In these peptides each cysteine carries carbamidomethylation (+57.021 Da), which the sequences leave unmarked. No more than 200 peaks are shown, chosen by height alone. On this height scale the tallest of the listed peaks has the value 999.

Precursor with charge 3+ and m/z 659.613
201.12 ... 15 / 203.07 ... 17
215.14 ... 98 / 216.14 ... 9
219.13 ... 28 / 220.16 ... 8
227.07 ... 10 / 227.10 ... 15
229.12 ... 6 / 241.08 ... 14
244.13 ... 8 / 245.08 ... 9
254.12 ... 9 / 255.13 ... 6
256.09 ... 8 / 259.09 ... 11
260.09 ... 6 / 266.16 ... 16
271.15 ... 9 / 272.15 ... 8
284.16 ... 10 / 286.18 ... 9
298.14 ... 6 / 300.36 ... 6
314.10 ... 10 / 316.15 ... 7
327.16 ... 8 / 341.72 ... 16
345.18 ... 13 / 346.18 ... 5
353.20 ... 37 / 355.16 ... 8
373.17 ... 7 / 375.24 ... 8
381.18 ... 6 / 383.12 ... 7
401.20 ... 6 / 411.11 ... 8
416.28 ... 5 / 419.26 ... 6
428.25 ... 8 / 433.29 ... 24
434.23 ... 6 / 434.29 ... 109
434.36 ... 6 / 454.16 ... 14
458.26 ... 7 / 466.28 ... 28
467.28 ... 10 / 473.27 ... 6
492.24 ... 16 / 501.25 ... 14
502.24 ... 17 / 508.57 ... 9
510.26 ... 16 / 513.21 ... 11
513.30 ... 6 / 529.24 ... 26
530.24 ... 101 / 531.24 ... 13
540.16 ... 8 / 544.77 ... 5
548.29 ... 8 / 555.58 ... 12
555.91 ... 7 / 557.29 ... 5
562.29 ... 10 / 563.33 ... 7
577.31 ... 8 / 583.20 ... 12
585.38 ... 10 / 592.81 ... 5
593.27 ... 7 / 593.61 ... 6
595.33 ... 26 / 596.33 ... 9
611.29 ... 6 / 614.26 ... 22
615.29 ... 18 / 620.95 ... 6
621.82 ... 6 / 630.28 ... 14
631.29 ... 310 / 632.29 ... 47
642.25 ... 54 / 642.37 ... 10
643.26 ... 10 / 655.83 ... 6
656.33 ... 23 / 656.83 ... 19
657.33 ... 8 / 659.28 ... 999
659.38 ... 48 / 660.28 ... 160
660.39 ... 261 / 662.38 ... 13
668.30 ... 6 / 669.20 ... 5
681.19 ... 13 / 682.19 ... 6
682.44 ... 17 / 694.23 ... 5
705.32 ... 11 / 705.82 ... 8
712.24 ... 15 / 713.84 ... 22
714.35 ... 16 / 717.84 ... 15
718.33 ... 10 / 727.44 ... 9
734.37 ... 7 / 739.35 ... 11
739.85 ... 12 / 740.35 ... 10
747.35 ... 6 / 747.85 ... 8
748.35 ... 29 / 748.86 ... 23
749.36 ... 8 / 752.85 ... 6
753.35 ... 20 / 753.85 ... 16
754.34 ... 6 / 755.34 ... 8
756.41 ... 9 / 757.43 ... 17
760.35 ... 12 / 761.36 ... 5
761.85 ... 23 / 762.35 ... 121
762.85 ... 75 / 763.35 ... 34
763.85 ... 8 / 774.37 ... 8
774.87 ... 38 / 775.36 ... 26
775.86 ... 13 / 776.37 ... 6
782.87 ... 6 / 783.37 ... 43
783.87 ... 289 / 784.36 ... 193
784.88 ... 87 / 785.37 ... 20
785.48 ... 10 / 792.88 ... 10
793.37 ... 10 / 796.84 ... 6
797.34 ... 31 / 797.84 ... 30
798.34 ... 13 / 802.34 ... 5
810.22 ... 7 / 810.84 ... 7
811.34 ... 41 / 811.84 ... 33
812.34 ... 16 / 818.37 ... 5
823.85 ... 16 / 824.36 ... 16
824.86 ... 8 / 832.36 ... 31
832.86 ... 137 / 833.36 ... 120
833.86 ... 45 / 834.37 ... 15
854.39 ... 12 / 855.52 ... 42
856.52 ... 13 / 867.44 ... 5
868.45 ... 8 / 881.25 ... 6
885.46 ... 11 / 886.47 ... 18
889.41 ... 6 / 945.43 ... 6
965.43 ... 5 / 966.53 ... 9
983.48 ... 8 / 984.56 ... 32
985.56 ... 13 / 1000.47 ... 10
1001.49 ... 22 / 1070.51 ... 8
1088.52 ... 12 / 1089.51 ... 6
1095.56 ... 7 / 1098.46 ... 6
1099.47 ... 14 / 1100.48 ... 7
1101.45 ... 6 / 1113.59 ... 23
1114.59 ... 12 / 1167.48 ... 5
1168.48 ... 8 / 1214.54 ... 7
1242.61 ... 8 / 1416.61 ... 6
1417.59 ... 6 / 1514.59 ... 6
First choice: TIAS[Phospho]DS[Phospho]EEEAGK[Label:2H(4)]ELSDK[Label:2H(4)] (0.99)
Modified residues: phosphorylation on S4, phosphorylation on S6, a SILAC label on K12 and a SILAC label on K17 | Monoisotopic mass: 1975.8152 Da | Matched intensity: 16% | Bond coverage: 12 of 16 | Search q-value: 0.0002 | Measured neutral mass: 1975.817 Da | Residues whose order the peaks leave open: T1-I2, S4-D5, A10-G11, D16-K17
Fragment assignments:
215.14	b2
216.14	b2 isotope
266.16	y2
286.18	b3
353.20	y3
419.26	y8-H2O(2+)
428.25	y8(2+)
466.28	y4
467.28	y4 isotope
548.29	y10-H2O(2+)
557.29	y10(2+)
577.31	y5-H2O
595.33	y5
596.33	y5 isotope
621.82	y11(2+)
656.33	y12-H3PO4(2+)
656.83	y12-H3PO4(2+) isotope
657.33	y12-H3PO4(2+) 2nd isotope
705.32	y12(2+)
705.82	y12(2+) isotope
713.84	y13-H3PO4(2+)
714.35	y13-H3PO4(2+) isotope
727.44	y6
797.34	y14-H3PO4(2+)
797.84	y14-H3PO4(2+) isotope
832.86	y15-H3PO4(2+)
833.36	y15-H3PO4(2+) isotope
833.86	y15-H3PO4(2+) 2nd isotope
834.37	y15-H3PO4(2+) 3rd isotope
889.41	y16-H3PO4(2+)
966.53	y9-H2O
984.56	y9
985.56	y9 isotope
1095.56	y10-H2O
1113.59	y10
1114.59	y10 isotope
1242.61	y11

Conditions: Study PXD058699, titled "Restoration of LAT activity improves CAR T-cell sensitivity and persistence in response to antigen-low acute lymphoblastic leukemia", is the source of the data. Organism: Homo sapiens. Sample details: strain: Jurkat (CD22BBz CAR clone) co-incubated with NALM6; material: cells; time: 15 min co-incubation; extract: phosphopeptides (TiO2 and Fe-NTA enrichment); fraction: high pH fraction 6. Digestion of the proteins employed trypsin. Fragment spectra were generated by HCD and measured on Q Exactive HF-X.